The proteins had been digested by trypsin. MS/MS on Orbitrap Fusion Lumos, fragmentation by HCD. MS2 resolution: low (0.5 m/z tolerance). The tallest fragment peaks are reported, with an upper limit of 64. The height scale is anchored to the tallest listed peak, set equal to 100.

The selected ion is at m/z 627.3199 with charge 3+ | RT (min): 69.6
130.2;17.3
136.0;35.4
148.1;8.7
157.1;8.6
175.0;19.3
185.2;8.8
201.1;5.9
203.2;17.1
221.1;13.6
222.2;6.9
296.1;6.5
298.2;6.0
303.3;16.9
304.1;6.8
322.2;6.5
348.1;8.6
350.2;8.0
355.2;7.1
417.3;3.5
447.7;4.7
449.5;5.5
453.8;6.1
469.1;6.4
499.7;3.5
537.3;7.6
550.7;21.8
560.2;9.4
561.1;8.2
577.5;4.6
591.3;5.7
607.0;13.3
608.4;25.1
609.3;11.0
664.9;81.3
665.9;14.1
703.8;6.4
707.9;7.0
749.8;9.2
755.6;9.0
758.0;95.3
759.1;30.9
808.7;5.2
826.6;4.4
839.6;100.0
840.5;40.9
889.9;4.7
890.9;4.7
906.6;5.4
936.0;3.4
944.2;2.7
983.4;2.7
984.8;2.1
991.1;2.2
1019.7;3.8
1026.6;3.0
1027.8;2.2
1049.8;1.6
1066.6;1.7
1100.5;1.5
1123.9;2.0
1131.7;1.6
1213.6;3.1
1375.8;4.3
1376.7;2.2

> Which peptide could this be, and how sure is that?
1. TTYWIDYILRHDGAR	near certain, 99%

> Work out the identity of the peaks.
839.6 y13++, 758.0 y12++, 664.9 y11++, 136.0 Imm-Y, 608.4 y10++, 550.7 y9++, 175.0 y1, 203.2 b2, 303.3 y3, 560.2 y13+++, 185.2 b2-H2O, 157.1 y1-H2O, 348.1 b3-H2O, 537.3 y5-H2O, 889.9 y14++, 1100.5 y9

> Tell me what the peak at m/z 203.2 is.
The annotation at m/z 203.2 is b2, which stands for the first 2 residues (TT), charge 1+.

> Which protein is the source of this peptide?
2-hydroxyacylsphingosine 1-beta-galactosyltransferase (Ugt8, Q64676), residues 444 to 458.

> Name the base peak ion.
Identity of m/z 839.6: y13++ - the last 13 residues (YWIDYILRHDGAR), charge 2+.

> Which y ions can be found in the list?
y1, y3, y9, y10, y11, y12, y13 and y14.